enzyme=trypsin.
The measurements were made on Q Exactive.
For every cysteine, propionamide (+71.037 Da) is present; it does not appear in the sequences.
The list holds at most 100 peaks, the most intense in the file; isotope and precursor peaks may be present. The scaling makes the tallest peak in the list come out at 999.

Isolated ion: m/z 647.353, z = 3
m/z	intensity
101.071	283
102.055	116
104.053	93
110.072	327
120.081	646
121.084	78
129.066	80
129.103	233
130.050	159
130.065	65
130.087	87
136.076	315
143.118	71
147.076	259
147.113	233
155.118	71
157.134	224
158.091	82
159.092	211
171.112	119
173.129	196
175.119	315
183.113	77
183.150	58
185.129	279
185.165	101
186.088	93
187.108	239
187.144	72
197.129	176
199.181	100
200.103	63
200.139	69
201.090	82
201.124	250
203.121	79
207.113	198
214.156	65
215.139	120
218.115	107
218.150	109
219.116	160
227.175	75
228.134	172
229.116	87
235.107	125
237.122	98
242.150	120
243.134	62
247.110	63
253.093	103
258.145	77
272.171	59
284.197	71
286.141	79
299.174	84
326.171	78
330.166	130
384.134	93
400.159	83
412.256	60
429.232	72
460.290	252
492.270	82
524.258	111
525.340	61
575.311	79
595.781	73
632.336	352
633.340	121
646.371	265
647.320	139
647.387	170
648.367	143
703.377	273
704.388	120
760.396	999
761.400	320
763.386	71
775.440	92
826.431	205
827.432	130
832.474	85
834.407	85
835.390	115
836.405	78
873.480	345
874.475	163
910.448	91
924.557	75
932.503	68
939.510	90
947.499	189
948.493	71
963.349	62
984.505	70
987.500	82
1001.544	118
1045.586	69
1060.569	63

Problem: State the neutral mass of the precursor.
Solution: 1939.037 Da, from (m/z − 1.00728) × 3.

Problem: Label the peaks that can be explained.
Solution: 175.119 is y1, 460.290 is y4, 575.311 is y5, 632.336 is y6, 703.377 is y7, 760.396 is y8, 873.480 is y9, 1001.544 is y10, 185.129 is b2, 284.197 is b3, 412.256 is b4, 525.340 is b5, 826.431 is b8, 939.510 is b9, 158.091 is y1-NH3, 984.505 is y10-NH3, 492.270 is y10-H2O++, 157.134 is a2, 186.088 is int GAG, 242.150 is int IGA, 286.141 is int DGI, 299.174 is int GIQ, 330.166 is int DTL, 101.071 is imm. Q, 102.055 is imm. E, 633.340 is y6 isotope, 761.400 is y8 isotope, 827.432 is b8 isotope

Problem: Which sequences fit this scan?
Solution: AIVQLEDGIQIGAGDTLAR
Confidence in the match: secure
Probable second peptide in the scan: MDHFMDWLAK/2 at m/z 647.29, with 147.113 is y1, 218.150 is y2, 384.134 is b3, 763.386 is y6, 910.448 is y7, 963.349 is b7